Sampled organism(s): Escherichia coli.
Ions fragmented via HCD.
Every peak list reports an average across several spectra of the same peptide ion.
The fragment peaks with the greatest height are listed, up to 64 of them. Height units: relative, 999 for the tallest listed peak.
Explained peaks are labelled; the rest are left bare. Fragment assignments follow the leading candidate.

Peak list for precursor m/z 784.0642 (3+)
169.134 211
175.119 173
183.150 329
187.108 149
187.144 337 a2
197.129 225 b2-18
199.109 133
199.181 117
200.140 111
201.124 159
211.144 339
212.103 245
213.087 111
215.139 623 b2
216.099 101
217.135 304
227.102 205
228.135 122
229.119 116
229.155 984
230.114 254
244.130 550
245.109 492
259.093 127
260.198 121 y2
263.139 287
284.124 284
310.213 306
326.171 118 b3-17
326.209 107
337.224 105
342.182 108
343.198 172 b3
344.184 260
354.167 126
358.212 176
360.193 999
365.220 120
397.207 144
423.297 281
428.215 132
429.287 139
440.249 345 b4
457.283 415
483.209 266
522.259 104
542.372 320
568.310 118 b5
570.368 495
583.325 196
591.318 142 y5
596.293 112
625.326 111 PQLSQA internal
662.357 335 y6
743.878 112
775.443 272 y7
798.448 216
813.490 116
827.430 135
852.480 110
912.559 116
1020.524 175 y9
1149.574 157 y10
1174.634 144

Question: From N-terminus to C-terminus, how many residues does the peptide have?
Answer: 21 amino acid residues.

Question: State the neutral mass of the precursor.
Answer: Using (m/z − 1.00728) × 3, the mass is 2349.171 Da.

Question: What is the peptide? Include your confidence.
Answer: TLQPQLSQASFENMLAAEMLK, 99%

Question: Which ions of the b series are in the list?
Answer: b2, b3, b4 and b5.